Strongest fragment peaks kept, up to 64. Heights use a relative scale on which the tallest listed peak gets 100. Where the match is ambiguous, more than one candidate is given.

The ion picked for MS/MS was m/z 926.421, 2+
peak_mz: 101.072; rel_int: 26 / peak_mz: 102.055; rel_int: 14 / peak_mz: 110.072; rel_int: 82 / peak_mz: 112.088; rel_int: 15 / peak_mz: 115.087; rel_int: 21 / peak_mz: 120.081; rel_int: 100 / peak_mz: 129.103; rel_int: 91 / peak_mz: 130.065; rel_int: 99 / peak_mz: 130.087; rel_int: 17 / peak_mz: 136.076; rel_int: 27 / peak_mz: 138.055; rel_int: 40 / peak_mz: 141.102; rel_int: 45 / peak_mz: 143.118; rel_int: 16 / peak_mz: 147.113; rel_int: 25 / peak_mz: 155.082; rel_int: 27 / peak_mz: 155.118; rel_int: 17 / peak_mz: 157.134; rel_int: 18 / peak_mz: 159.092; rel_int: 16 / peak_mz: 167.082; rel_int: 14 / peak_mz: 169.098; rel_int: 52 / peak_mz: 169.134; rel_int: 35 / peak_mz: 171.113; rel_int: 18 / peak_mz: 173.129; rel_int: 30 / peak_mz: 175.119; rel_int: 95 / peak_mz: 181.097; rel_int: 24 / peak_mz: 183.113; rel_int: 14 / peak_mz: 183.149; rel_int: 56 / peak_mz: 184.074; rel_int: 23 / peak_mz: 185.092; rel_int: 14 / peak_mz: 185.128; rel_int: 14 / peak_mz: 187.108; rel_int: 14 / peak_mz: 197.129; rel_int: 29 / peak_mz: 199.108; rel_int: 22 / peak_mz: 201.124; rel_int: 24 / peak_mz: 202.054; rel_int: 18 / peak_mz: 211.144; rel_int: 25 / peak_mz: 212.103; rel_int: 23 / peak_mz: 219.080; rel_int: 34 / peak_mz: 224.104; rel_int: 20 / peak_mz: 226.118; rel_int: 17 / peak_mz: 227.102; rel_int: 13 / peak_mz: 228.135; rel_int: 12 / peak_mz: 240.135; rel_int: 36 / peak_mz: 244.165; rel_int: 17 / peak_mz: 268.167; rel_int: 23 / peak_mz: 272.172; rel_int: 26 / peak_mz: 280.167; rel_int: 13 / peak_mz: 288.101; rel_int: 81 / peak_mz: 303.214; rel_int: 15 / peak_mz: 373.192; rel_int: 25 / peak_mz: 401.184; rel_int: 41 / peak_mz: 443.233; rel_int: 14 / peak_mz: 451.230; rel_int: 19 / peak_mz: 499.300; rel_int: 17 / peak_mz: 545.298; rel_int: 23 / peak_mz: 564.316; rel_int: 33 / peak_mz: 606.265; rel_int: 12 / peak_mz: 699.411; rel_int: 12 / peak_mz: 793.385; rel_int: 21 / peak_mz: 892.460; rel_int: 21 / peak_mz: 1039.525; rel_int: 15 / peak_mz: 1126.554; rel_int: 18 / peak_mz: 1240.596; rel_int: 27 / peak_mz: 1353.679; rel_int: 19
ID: AM[Oxidation]S[Phospho]ILNSFVNDIFER, probability 0.99
Modified residues: oxidation on M2 and phosphorylation on S3; Molecular formula: C78H123N20O28PS; Intensity explained: 31%; Neutral mass: 1850.827 Da; Order not fixed by the main ion series: A1-M2, S3-I4, N10-D11, F13-E14
Ions assigned: 175.12 y1; 451.23 y3; 564.32 y4; 793.39 y6; 892.46 y7; 1039.53 y8; 1126.55 y9; 1240.60 y10; 1353.68 y11; 219.08 b2; 155.08 b2-CH4SO; 288.10 b3-H3PO4; 401.18 b4-H3PO4; 102.06 immonium E; 112.09 immonium R-NH3; 120.08 immonium F

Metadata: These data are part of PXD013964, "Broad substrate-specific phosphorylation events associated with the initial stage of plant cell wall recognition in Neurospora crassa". The biological material was derived from Neurospora crassa. The sample: strain: FGSC 2489; genotype: wild type; medium: Vogel's salts, pre-grown on 2% sucrose; treatment: D-xylose; dose: 2 mM; time: 2 minute; extract: IMAC phosphopeptide enrichment. The measurements were made on Q Exactive.